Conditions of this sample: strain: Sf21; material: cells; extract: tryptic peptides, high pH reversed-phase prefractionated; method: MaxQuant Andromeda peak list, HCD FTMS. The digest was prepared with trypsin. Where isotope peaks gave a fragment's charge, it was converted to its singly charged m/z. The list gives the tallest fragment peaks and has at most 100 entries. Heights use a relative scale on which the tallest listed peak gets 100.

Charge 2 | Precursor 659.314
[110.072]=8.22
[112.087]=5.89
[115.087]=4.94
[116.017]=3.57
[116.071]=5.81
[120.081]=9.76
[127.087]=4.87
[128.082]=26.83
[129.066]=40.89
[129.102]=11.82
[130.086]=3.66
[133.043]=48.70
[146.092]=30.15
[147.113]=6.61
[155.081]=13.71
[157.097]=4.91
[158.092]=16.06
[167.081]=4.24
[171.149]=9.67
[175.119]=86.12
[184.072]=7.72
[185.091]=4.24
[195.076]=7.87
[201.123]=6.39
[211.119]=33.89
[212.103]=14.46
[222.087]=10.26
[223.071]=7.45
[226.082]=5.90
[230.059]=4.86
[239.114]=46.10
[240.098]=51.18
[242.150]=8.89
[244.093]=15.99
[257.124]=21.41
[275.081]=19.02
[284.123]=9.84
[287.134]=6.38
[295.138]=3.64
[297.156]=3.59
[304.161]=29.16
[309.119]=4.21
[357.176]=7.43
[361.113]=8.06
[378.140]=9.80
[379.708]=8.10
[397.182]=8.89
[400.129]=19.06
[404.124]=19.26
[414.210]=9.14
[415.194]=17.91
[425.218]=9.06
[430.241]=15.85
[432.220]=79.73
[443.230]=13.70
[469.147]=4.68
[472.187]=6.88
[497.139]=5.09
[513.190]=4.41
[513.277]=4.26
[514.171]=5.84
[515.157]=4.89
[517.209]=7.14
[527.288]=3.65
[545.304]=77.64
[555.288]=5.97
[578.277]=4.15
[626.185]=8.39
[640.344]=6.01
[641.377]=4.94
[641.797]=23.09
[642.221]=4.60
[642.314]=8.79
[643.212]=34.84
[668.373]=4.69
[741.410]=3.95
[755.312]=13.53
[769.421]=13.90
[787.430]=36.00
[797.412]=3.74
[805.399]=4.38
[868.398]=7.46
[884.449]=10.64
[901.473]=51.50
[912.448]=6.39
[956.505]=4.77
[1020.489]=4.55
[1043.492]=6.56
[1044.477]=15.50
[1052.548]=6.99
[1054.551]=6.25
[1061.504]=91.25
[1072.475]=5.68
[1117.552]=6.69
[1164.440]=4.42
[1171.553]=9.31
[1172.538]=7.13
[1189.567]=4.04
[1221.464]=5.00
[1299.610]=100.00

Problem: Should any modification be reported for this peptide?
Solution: Yes, the peptide carries carbamidomethylation on C3.

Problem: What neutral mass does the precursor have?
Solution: (m/z − 1.00728) × 2 = 1316.613 Da.

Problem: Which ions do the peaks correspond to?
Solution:
y1 +R	175.119
y2 +E	304.161
y3 +Q	432.220
y4 +I	545.304
y6 +EL	787.430
y7 +N	901.473
y8 +C[+57.0215]	1061.504
y9 +Q	1189.567
b2 +QQ	257.124
y1-17	158.092
y2-17	287.134
y3-18	414.210
y3-17	415.194
y6-18	769.421
y7-17	884.449
y8-18	1043.492
y8-17	1044.477
y9-18	1171.553
y9-17	1172.538
b2-18	239.114
b2-17	240.098
b3-17	400.129
b4-18	513.190
b4-17	514.171
b5-17	643.212
b6-18	755.312
b7-18	868.398
int(NE-18)	226.082
int(IQ)	242.150
int(NE)	244.093
int(C[+57.0215]N)	275.081
int(NEL)	357.176
int(C[+57.0215]NE)	404.124
int(C[+57.0215]NEL)	517.209
immonium R-17	112.087
immonium C(cam)	133.043

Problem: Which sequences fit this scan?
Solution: QQC[+57.0215]NELIQER
P(correct): 0.99

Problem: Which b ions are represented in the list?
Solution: b2.

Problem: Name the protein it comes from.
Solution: Selenoprotein M (SFRICE_003878, A0A2H1WTE9, Spodoptera frugiperda), residues 89 to 98 (shared; other genes: 1).